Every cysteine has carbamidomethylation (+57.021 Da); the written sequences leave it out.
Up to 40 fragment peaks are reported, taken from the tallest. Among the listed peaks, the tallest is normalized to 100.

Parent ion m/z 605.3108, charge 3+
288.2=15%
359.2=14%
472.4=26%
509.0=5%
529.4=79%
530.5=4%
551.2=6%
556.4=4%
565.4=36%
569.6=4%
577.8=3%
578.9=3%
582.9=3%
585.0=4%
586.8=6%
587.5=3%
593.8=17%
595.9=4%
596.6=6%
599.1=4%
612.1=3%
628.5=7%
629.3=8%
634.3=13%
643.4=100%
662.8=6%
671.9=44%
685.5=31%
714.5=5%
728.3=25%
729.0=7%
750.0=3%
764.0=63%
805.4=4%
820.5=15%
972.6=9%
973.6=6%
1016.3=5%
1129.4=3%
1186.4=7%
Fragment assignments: 288.2 [y2], 359.2 [y3], 472.4 [y4], 509.0 [b8(2+)], 529.4 [y5], 530.5 [y5 iso1], 556.4 [b9-18(2+)], 565.4 [b9(2+)], 593.8 [b10(2+)], 612.1 [b5], 628.5 [y6], 634.3 [b11-18(2+)], 643.4 [b11(2+)], 662.8 [b12-18(2+)], 671.9 [b12(2+)], 685.5 [y7], 728.3 [b13(2+)], 764.0 [b14(2+)], 805.4 [y14(2+)], 820.5 [b15(2+)], 1016.3 [b8], 1129.4 [b9], 1186.4 [b10]
Matches:
1. GFDEYMK[Oxidation]ELGVGIALR	0.99
Mods: oxidation on K7
Elemental formula: C81H128N20O25S
Precursor error: +1.4 ppm
Protein match: Fatty acid-binding protein 5 (FABP5, Q01469)
Position in protein: 18-33
Species: Homo sapiens
Observed mass: 1812.911 Da
Order not fixed by the main ion series: G1-F2, D3-Y5, M6-E8

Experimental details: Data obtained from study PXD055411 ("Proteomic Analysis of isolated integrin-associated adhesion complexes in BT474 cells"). Sampled organism(s): Homo sapiens. Sample conditions: strain: BT474; material: isolated integrin-associated adhesion complexes. Tandem mass spectra were obtained on LTQ FT. Expect fragment mass errors of up to 0.5 m/z.